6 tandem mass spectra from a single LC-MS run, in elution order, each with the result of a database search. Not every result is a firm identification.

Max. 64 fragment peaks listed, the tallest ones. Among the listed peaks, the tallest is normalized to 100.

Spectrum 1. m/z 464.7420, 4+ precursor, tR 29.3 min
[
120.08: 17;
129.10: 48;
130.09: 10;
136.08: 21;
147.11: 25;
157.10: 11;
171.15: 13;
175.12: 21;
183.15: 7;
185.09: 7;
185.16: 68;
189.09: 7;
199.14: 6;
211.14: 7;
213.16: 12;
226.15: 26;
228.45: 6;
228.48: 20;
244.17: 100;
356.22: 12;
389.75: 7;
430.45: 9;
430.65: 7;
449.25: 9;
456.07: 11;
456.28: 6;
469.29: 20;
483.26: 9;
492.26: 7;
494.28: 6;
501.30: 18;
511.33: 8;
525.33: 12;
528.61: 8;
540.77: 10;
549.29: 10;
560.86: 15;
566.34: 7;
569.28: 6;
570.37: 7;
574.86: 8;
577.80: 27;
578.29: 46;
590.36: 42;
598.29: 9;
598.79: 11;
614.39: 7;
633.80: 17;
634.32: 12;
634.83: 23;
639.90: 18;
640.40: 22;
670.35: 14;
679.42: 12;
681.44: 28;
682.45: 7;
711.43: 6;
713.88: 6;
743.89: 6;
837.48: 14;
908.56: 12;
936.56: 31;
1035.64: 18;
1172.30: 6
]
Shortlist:
- SPSPFTHTHLAQGYRR selected as M+1, 70%
Peak assignments:
[
120.08: 17 (imm F);
129.10: 48 (unknown);
130.09: 10 (unknown);
136.08: 21 (imm Y);
147.11: 25 (unknown);
157.10: 11 (a2);
171.15: 13 (unknown);
175.12: 21 (y1);
183.15: 7 (unknown);
185.09: 7 (b2);
185.16: 68 (unknown);
189.09: 7 (unknown);
199.14: 6 (unknown);
211.14: 7 (unknown);
213.16: 12 (unknown);
226.15: 26 (unknown);
228.45: 6 (unknown);
228.48: 20 (unknown);
244.17: 100 (unknown);
356.22: 12 (unknown);
389.75: 7 (unknown);
430.45: 9 (unknown);
430.65: 7 (unknown);
449.25: 9 (unknown);
456.07: 11 (unknown);
456.28: 6 (unknown);
469.29: 20 (unknown);
483.26: 9 (unknown);
492.26: 7 (unknown);
494.28: 6 (y3);
501.30: 18 (unknown);
511.33: 8 (unknown);
525.33: 12 (unknown);
528.61: 8 (y13+++);
540.77: 10 (unknown);
549.29: 10 (unknown);
560.86: 15 (unknown);
566.34: 7 (unknown);
569.28: 6 (unknown);
570.37: 7 (unknown);
574.86: 8 (unknown);
577.80: 27 (unknown);
578.29: 46 (unknown);
590.36: 42 (unknown);
598.29: 9 (unknown);
598.79: 11 (unknown);
614.39: 7 (unknown);
633.80: 17 (unknown);
634.32: 12 (unknown);
634.83: 23 (unknown);
639.90: 18 (unknown);
640.40: 22 (unknown);
670.35: 14 (y11++);
679.42: 12 (unknown);
681.44: 28 (unknown);
682.45: 7 (unknown);
711.43: 6 (unknown);
713.88: 6 (unknown);
743.89: 6 (y12++);
837.48: 14 (unknown);
908.56: 12 (unknown);
936.56: 31 (unknown);
1035.64: 18 (unknown);
1172.30: 6 (unknown)
]

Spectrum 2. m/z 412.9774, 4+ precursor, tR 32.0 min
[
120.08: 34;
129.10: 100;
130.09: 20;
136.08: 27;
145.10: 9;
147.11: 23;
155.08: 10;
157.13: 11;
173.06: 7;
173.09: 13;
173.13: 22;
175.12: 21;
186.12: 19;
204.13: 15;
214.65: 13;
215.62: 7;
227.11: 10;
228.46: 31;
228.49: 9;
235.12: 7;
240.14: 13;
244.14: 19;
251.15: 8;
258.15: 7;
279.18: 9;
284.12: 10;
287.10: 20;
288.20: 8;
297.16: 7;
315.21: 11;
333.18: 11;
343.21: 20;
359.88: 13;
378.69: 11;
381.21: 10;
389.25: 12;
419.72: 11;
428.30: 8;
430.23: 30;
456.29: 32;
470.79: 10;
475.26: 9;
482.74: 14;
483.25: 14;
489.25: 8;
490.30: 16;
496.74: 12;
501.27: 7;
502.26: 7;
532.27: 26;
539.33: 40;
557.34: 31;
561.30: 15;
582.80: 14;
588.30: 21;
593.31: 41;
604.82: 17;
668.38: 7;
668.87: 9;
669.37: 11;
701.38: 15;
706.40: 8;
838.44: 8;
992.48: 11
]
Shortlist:
- SRVITVDGNICTGKGK selected as M+1, 99%
Chemical formula: C68H122N22O23S
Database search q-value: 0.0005
Order not shown by the fragments: S1-R2, D7-N9, G13-K14
Peak assignments:
[
120.08: 34 (unknown);
129.10: 100 (y1-H2O);
130.09: 20 (y1-NH3);
136.08: 27 (unknown);
145.10: 9 (unknown);
147.11: 23 (y1);
155.08: 10 (unknown);
157.13: 11 (unknown);
173.06: 7 (unknown);
173.09: 13 (unknown);
173.13: 22 (unknown);
175.12: 21 (unknown);
186.12: 19 (y2-H2O);
204.13: 15 (y2);
214.65: 13 (unknown);
215.62: 7 (unknown);
227.11: 10 (b2-NH3);
228.46: 31 (unknown);
228.49: 9 (unknown);
235.12: 7 (unknown);
240.14: 13 (unknown);
244.14: 19 (b2);
251.15: 8 (unknown);
258.15: 7 (unknown);
279.18: 9 (b5++);
284.12: 10 (unknown);
287.10: 20 (DGN internal);
288.20: 8 (unknown);
297.16: 7 (y6++);
315.21: 11 (a3);
333.18: 11 (unknown);
343.21: 20 (b3);
359.88: 13 (unknown);
378.69: 11 (unknown);
381.21: 10 (unknown);
389.25: 12 (y4);
419.72: 11 (unknown);
428.30: 8 (a4);
430.23: 30 (y9-H2O++);
456.29: 32 (b4);
470.79: 10 (unknown);
475.26: 9 (unknown);
482.74: 14 (unknown);
483.25: 14 (unknown);
489.25: 8 (unknown);
490.30: 16 (y5);
496.74: 12 (y10++);
501.27: 7 (b15+++);
502.26: 7 (unknown);
532.27: 26 (unknown);
539.33: 40 (b5-H2O);
557.34: 31 (b5);
561.30: 15 (unknown);
582.80: 14 (unknown);
588.30: 21 (unknown);
593.31: 41 (y6);
604.82: 17 (unknown);
668.38: 7 (unknown);
668.87: 9 (unknown);
669.37: 11 (unknown);
701.38: 15 (unknown);
706.40: 8 (y7);
838.44: 8 (unknown);
992.48: 11 (y10)
]

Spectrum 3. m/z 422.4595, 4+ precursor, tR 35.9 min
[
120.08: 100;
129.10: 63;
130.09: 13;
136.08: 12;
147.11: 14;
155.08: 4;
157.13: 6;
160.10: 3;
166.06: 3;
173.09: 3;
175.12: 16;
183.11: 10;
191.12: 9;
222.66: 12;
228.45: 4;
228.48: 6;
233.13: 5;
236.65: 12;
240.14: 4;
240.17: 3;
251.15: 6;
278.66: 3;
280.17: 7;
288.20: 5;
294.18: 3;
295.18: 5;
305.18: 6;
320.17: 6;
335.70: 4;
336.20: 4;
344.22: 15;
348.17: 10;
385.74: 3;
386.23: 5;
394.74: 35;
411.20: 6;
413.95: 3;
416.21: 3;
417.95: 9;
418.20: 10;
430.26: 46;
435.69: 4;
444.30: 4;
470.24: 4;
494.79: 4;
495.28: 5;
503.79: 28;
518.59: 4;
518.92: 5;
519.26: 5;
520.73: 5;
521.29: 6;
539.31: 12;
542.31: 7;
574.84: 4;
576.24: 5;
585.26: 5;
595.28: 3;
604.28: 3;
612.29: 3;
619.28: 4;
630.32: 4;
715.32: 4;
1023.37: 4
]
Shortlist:
- CQ[Deamidated]TCTAAFATKDRLR selected as M+1, 90%
Chemical formula: C69H116N22O23S2
Order not shown by the fragments: C1-T5
Peak assignments:
[
120.08: 100 (imm F);
129.10: 63 (unknown);
130.09: 13 (unknown);
136.08: 12 (unknown);
147.11: 14 (unknown);
155.08: 4 (TA-H2O internal);
157.13: 6 (unknown);
160.10: 3 (unknown);
166.06: 3 (unknown);
173.09: 3 (TA internal);
175.12: 16 (y1);
183.11: 10 (unknown);
191.12: 9 (unknown);
222.66: 12 (y3++);
228.45: 4 (unknown);
228.48: 6 (unknown);
233.13: 5 (unknown);
236.65: 12 (unknown);
240.14: 4 (unknown);
240.17: 3 (unknown);
251.15: 6 (unknown);
278.66: 3 (unknown);
280.17: 7 (y4++);
288.20: 5 (y2);
294.18: 3 (unknown);
295.18: 5 (unknown);
305.18: 6 (unknown);
320.17: 6 (unknown);
335.70: 4 (y5-NH3++);
336.20: 4 (y8+++);
344.22: 15 (y5++);
348.17: 10 (unknown);
385.74: 3 (y6-H2O++);
386.23: 5 (y6-NH3++);
394.74: 35 (y6++);
411.20: 6 (unknown);
413.95: 3 (unknown);
416.21: 3 (ATKD internal);
417.95: 9 (parent-NH3++++);
418.20: 10 (parent-NH3++++ M+1);
430.26: 46 (y7++);
435.69: 4 (unknown);
444.30: 4 (y3);
470.24: 4 (unknown);
494.79: 4 (y8-H2O++);
495.28: 5 (y8-NH3++);
503.79: 28 (y8++);
518.59: 4 (unknown);
518.92: 5 (unknown);
519.26: 5 (unknown);
520.73: 5 (unknown);
521.29: 6 (unknown);
539.31: 12 (y9++);
542.31: 7 (y4-NH3);
574.84: 4 (y10++);
576.24: 5 (unknown);
585.26: 5 (unknown);
595.28: 3 (unknown);
604.28: 3 (unknown);
612.29: 3 (unknown);
619.28: 4 (unknown);
630.32: 4 (unknown);
715.32: 4 (unknown);
1023.37: 4 (unknown)
]

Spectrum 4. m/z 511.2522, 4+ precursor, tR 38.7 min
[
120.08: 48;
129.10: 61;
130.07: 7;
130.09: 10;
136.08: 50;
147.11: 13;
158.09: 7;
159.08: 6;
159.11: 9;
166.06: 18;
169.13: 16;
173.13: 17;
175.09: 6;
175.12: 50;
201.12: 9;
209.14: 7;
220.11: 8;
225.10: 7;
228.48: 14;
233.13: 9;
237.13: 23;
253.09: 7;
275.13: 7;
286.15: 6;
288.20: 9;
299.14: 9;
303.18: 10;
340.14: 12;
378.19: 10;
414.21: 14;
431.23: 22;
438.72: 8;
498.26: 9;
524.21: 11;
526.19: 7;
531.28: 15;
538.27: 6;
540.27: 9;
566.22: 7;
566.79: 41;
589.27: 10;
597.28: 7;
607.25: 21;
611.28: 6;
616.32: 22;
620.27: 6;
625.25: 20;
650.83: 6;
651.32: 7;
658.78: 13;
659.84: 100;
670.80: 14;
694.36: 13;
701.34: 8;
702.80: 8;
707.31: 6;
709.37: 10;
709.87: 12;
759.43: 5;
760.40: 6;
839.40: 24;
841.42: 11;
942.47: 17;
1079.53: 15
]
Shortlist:
- VHDGDTVSVHRPGFYAER, 99%
Chemical formula: C89H132N28O28
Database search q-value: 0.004
Order not shown by the fragments: V1-H2, D3-D5, G13-F14, Y15-E17
Peak assignments:
[
120.08: 48 (imm F);
129.10: 61 (unknown);
130.07: 7 (unknown);
130.09: 10 (unknown);
136.08: 50 (imm Y);
147.11: 13 (unknown);
158.09: 7 (y1-NH3);
159.08: 6 (unknown);
159.11: 9 (unknown);
166.06: 18 (unknown);
169.13: 16 (unknown);
173.13: 17 (TV-CO internal);
175.09: 6 (unknown);
175.12: 50 (y1);
201.12: 9 (TV internal);
209.14: 7 (a2);
220.11: 8 (unknown);
225.10: 7 (HD-CO internal);
228.48: 14 (unknown);
233.13: 9 (unknown);
237.13: 23 (b2);
253.09: 7 (HD internal);
275.13: 7 (unknown);
286.15: 6 (y2-H2O);
288.20: 9 (unknown);
299.14: 9 (unknown);
303.18: 10 (unknown);
340.14: 12 (unknown);
378.19: 10 (y9+++);
414.21: 14 (unknown);
431.23: 22 (unknown);
438.72: 8 (unknown);
498.26: 9 (y8++);
524.21: 11 (b5);
526.19: 7 (unknown);
531.28: 15 (unknown);
538.27: 6 (y4);
540.27: 9 (unknown);
566.22: 7 (unknown);
566.79: 41 (y9++);
589.27: 10 (unknown);
597.28: 7 (unknown);
607.25: 21 (b6-H2O);
611.28: 6 (unknown);
616.32: 22 (y10++);
620.27: 6 (unknown);
625.25: 20 (b6);
650.83: 6 (b12++);
651.32: 7 (y11-NH3++);
658.78: 13 (unknown);
659.84: 100 (y11++);
670.80: 14 (unknown);
694.36: 13 (unknown);
701.34: 8 (unknown);
702.80: 8 (unknown);
707.31: 6 (unknown);
709.37: 10 (y12++);
709.87: 12 (y12++ M+1);
759.43: 5 (unknown);
760.40: 6 (unknown);
839.40: 24 (y7);
841.42: 11 (unknown);
942.47: 17 (unknown);
1079.53: 15 (unknown)
]

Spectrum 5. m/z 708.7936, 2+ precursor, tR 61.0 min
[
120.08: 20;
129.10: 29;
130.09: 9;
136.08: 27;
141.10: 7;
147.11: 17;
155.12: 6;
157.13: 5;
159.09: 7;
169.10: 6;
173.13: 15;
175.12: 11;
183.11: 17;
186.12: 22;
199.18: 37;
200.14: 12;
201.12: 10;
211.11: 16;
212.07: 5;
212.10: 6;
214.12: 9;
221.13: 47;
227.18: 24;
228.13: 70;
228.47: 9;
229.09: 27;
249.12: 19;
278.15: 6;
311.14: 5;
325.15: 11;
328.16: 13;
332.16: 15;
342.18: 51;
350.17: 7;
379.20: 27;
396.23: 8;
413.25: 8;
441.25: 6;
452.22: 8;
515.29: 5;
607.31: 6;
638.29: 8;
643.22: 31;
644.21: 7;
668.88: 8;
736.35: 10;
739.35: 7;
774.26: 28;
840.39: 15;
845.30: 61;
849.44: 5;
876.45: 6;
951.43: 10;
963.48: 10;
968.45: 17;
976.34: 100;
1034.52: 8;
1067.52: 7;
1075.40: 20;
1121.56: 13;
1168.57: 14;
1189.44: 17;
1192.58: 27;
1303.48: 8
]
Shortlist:
- INNVMAM[Oxidation]CE[Dehydrated]YCK, 85%
Chemical formula: C58H93N15O18S4
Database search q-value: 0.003
Order not shown by the fragments: I1-N2, M7-C11
Peak assignments:
[
120.08: 20 (unknown);
129.10: 29 (y1-H2O);
130.09: 9 (y1-NH3);
136.08: 27 (imm Y);
141.10: 7 (unknown);
147.11: 17 (y1);
155.12: 6 (unknown);
157.13: 5 (unknown);
159.09: 7 (unknown);
169.10: 6 (unknown);
173.13: 15 (unknown);
175.12: 11 (unknown);
183.11: 17 (unknown);
186.12: 22 (NV-CO internal);
199.18: 37 (unknown);
200.14: 12 (a2);
201.12: 10 (unknown);
211.11: 16 (b2-NH3);
212.07: 5 (unknown);
212.10: 6 (unknown);
214.12: 9 (NV internal);
221.13: 47 (unknown);
227.18: 24 (unknown);
228.13: 70 (b2);
228.47: 9 (unknown);
229.09: 27 (NN internal);
249.12: 19 (unknown);
278.15: 6 (unknown);
311.14: 5 (unknown);
325.15: 11 (b3-NH3);
328.16: 13 (NNV internal);
332.16: 15 (unknown);
342.18: 51 (b3);
350.17: 7 (unknown);
379.20: 27 (unknown);
396.23: 8 (unknown);
413.25: 8 (unknown);
441.25: 6 (unknown);
452.22: 8 (unknown);
515.29: 5 (unknown);
607.31: 6 (unknown);
638.29: 8 (unknown);
643.22: 31 (unknown);
644.21: 7 (unknown);
668.88: 8 (unknown);
736.35: 10 (unknown);
739.35: 7 (unknown);
774.26: 28 (y6);
840.39: 15 (unknown);
845.30: 61 (y7);
849.44: 5 (unknown);
876.45: 6 (unknown);
951.43: 10 (unknown);
963.48: 10 (unknown);
968.45: 17 (unknown);
976.34: 100 (y8);
1034.52: 8 (unknown);
1067.52: 7 (unknown);
1075.40: 20 (y9);
1121.56: 13 (unknown);
1168.57: 14 (unknown);
1189.44: 17 (y10);
1192.58: 27 (unknown);
1303.48: 8 (unknown)
]

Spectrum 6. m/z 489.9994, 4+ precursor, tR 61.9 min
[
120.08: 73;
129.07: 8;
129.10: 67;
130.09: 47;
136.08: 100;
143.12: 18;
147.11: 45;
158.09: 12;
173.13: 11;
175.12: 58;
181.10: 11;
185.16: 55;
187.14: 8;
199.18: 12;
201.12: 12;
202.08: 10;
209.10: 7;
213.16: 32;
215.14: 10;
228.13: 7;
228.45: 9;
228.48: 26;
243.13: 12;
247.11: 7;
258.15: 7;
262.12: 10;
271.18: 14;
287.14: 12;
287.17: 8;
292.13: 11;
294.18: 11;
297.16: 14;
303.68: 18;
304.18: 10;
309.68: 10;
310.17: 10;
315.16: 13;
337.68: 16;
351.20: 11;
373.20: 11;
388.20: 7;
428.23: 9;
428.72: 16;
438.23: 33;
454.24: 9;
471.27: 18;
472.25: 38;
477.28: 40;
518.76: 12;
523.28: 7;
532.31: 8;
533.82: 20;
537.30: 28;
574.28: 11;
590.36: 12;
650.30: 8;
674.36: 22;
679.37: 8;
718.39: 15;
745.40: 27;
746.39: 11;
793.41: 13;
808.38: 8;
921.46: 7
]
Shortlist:
- IVLNSIEQYQAHVSGFK with an aluminium ion in place of three protons (+23.958 Da); the site is not settled, 90%
Peak assignments:
[
120.08: 73 (imm F);
129.07: 8 (unknown);
129.10: 67 (y1-H2O);
130.09: 47 (y1-NH3);
136.08: 100 (imm Y);
143.12: 18 (unknown);
147.11: 45 (y1);
158.09: 12 (unknown);
173.13: 11 (SI-CO internal);
175.12: 58 (unknown);
181.10: 11 (unknown);
185.16: 55 (a2);
187.14: 8 (unknown);
199.18: 12 (unknown);
201.12: 12 (SI internal);
202.08: 10 (NS internal);
209.10: 7 (AH internal);
213.16: 32 (b2);
215.14: 10 (unknown);
228.13: 7 (LN internal);
228.45: 9 (unknown);
228.48: 26 (unknown);
243.13: 12 (unknown);
247.11: 7 (unknown);
258.15: 7 (unknown);
262.12: 10 (unknown);
271.18: 14 (unknown);
287.14: 12 (unknown);
287.17: 8 (unknown);
292.13: 11 (QY internal);
294.18: 11 (y2);
297.16: 14 (LNS-H2O internal);
303.68: 18 (unknown);
304.18: 10 (unknown);
309.68: 10 (unknown);
310.17: 10 (unknown);
315.16: 13 (LNS internal);
337.68: 16 (y6++);
351.20: 11 (y3);
373.20: 11 (y7++);
388.20: 7 (unknown);
428.23: 9 (y8-H2O++);
428.72: 16 (y8-NH3++);
438.23: 33 (y4);
454.24: 9 (unknown);
471.27: 18 (unknown);
472.25: 38 (unknown);
477.28: 40 (unknown);
518.76: 12 (y9++);
523.28: 7 (unknown);
532.31: 8 (unknown);
533.82: 20 (unknown);
537.30: 28 (y5);
574.28: 11 (y10-NH3++);
590.36: 12 (unknown);
650.30: 8 (unknown);
674.36: 22 (y6);
679.37: 8 (unknown);
718.39: 15 (unknown);
745.40: 27 (y7);
746.39: 11 (unknown);
793.41: 13 (b7);
808.38: 8 (unknown);
921.46: 7 (b8)
]

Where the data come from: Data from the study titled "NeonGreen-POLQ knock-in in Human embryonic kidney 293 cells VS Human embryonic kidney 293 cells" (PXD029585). This sample is of Homo sapiens origin. Conditions of this sample: strain: HEK-293T; material: nuclear extract; extract: mNeonGreen-Trap immunoprecipitation. Digested with trypsin. Setup: Orbitrap Exploris 480, HCD.